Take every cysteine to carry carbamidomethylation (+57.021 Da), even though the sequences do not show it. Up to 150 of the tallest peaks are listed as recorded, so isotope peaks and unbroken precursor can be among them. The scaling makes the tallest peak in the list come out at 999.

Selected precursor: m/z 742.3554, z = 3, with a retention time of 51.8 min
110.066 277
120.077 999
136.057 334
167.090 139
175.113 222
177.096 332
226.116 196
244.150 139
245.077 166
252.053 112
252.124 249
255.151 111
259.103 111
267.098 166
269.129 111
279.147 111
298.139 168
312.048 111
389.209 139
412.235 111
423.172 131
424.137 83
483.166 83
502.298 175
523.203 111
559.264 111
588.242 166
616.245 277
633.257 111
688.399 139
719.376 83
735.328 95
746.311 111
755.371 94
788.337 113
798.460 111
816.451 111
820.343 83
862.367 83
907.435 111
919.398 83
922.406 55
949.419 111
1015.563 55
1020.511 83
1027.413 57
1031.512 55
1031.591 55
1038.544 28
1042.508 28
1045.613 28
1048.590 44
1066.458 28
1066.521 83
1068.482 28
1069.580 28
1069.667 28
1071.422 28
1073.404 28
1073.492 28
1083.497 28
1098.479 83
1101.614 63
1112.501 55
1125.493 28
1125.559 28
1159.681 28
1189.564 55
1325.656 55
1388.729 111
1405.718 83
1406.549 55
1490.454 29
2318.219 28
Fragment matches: 175.113 is y1; 389.209 is y3; 502.298 is y4; 688.399 is y5; 816.451 is y6; 1031.512 is y8; 1405.718 is y11; 820.343 is b7; 1066.458 is b9; 862.367 is b14^2; 1388.729 is y11-NH3; 177.096 is a2
Top hit: GFFGCNHFVQTNQWLVDR [highly likely, 90%]
Mods: only the fixed ones; Backbone bonds with an ion: 8 of 17; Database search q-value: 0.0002

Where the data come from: Digestion enzyme: trypsin.